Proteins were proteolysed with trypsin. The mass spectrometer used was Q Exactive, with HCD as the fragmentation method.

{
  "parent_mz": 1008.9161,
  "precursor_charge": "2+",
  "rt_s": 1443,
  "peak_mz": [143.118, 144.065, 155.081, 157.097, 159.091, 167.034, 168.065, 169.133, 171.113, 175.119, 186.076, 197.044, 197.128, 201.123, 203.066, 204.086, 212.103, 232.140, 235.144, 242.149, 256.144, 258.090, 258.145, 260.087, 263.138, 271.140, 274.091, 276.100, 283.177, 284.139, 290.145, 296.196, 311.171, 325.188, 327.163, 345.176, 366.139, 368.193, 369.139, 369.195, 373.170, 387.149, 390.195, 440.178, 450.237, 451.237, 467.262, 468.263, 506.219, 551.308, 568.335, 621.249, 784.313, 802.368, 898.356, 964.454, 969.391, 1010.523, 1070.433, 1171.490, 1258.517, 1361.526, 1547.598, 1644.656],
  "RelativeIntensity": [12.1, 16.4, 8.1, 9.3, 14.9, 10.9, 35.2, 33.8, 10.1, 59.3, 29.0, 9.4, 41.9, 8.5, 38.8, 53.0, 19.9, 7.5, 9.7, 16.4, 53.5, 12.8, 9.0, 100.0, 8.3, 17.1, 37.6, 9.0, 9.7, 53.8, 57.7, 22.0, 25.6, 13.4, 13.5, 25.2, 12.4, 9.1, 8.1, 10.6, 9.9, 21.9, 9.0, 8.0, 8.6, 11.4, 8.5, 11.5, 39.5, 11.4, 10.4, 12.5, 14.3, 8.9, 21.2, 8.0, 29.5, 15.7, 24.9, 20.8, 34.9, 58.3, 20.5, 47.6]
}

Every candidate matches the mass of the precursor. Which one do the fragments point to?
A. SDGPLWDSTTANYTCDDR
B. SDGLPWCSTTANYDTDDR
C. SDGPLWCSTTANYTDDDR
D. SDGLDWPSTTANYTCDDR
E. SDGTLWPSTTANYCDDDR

Choice B (SDGLPWCSTTANYDTDDR). b and y ions matched in the spectrum: 6 for A, 16 for B, 13 for C, 6 for D and 4 for E.

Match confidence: 0.99
Peak labels:
* 143.12 = int. GL-CO
* 159.09 = imm W
* 171.11 = int. GL
* 175.12 = y1+
* 203.07 = b2+
* 256.14 = int. PW-CO
* 260.09 = b3+
* 284.14 = int. PW
* 290.15 = y2+
* 345.18 = a4+
* 373.17 = b4+
* 387.15 = int. PWC
* 506.22 = y4+
* 621.25 = y5+
* 784.31 = y6+
* 898.36 = y7+
* 969.39 = y8+
* 1070.43 = y9+
* 1171.49 = y10+
* 1258.52 = y11+
* 1361.53 = y12+
* 1547.60 = y13+
* 1644.66 = y14+